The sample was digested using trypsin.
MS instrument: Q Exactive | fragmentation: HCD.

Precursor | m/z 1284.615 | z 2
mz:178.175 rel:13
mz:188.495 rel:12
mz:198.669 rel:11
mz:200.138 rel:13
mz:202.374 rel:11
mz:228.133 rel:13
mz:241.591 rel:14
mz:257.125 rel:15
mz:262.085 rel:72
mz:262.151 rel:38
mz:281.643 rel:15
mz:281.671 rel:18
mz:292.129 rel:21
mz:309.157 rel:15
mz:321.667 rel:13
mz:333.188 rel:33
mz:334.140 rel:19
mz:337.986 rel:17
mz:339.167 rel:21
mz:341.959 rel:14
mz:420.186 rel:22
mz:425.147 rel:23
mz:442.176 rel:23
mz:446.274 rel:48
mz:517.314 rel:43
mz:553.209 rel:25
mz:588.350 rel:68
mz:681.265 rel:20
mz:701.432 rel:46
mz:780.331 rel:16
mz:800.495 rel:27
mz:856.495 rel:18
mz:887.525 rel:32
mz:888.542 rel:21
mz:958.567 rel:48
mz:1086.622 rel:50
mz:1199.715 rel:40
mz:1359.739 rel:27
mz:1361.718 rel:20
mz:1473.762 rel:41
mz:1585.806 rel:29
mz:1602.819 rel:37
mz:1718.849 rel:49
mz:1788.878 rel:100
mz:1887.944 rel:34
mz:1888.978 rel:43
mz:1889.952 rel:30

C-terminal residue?
Arginine, R.

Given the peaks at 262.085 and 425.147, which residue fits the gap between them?
A gap of 163.062 fits tyrosine (Y), residue mass 163.063.

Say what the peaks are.
262.151 y2 +SR
333.188 y3 +A
446.274 y4 +L
517.314 y5 +A
588.350 y6 +A
701.432 y7 +I
800.495 y8 +V
887.525 y9 +S
958.567 y10 +A
1086.622 y11 +Q
1199.715 y12 +L
1359.739 y13 +C(cam)
1473.762 y14 +N
1602.819 y15 +E
1788.878 y17 +AD
1887.944 y18 +V
262.085 b2 +TC(cam)
425.147 b3 +Y
553.209 b4 +Q
681.265 b5 +Q
780.331 b6 +V
1585.806 y15-17
200.138 QV-28 internal
228.133 QV internal
257.125 QQ internal
292.129 YQ internal
420.186 YQQ internal

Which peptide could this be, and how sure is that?
1. TC(cam)YQQVADENC(cam)LQASVIAALASR: 99%

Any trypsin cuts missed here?
It has none.

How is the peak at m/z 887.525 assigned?
m/z 887.525 is identified as y9, representing the last 9 residues (SVIAALASR), charge 1+.